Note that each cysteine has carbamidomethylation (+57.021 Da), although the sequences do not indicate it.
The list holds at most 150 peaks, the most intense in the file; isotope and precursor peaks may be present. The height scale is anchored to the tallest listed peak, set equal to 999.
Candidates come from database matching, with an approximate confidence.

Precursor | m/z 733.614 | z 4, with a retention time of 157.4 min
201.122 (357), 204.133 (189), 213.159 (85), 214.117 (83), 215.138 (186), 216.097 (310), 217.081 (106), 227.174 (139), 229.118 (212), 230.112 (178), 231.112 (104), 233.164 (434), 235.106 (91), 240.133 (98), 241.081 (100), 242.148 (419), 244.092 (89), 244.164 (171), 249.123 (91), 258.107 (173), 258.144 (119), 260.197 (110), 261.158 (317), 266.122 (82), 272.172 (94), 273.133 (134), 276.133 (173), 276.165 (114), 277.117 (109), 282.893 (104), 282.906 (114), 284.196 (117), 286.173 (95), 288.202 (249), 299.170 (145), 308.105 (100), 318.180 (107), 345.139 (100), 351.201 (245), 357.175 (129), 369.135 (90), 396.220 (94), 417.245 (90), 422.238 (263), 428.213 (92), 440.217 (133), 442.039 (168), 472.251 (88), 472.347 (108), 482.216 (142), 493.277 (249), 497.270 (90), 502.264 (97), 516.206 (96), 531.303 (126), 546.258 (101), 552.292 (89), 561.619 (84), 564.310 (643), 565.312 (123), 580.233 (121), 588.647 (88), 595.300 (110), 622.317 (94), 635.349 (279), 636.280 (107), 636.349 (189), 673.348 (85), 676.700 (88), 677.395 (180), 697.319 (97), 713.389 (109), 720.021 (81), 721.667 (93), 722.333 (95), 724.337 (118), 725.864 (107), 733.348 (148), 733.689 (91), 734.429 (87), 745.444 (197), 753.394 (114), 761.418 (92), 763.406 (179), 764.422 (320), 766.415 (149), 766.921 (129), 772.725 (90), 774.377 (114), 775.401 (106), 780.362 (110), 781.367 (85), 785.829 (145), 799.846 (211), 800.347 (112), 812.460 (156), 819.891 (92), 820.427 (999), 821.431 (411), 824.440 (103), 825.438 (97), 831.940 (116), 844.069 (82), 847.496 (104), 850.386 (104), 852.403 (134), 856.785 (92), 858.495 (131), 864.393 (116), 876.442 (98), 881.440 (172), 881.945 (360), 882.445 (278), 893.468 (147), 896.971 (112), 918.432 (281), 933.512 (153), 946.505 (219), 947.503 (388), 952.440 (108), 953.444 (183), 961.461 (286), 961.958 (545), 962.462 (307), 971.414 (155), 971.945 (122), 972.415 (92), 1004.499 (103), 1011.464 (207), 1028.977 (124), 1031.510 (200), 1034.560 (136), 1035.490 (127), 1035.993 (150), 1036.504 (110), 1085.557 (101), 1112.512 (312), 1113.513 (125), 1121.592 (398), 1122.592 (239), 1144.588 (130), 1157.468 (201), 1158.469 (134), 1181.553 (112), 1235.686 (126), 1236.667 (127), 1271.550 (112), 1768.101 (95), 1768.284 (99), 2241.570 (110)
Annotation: y2 +LR = 288.202 | y3 +E = 417.245 | y4 +F = 564.310 | y5 +A = 635.349 | y5^2 = 318.180 | y6 +Q = 763.406 | y7 +G = 820.427 | y8 +I = 933.512 | y9 +T = 1034.560 | y10 +S = 1121.592 | b3 +ACH = 369.135 | b4 +I = 482.216 | b5 +L = 595.300 | b6 +E = 724.337 | b8 +CS = 971.414 | b10 +EG = 1157.468 | b14^2 = 799.846 | y10-H2O^2 = 552.292 | GLA internal = 242.148 | IGQ internal = 299.170 | QEV internal = 357.175 | AQEV internal = 428.213 | HILE internal = 493.277 | y4 M+1 = 565.312 | y5 M+1 = 636.349 | b14^2 M+1 = 800.347 | y7 M+1 = 821.431 | b8 M+1 = 972.415 | y10 M+1 = 1122.592 | b10 M+1 = 1158.469
Proposed peptide: ACHILECSEGLAQEVISTIGQAFELR
Chance of being right: 99%
PTMs: only the fixed ones | Formula: C125H203N35O42S2 | Calculated monoisotopic mass: 2930.4266 Da | Cleavages seen: 16 of 25 | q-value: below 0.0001 | Protein: SHC-transforming protein 1 (SHC1, A0A671WEU5) | Organism: Sparus aurata

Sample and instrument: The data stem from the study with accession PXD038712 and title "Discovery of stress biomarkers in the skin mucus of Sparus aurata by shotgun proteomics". The sample material stems from Sparus aurata. Digestion: trypsin. MS used: Q Exactive.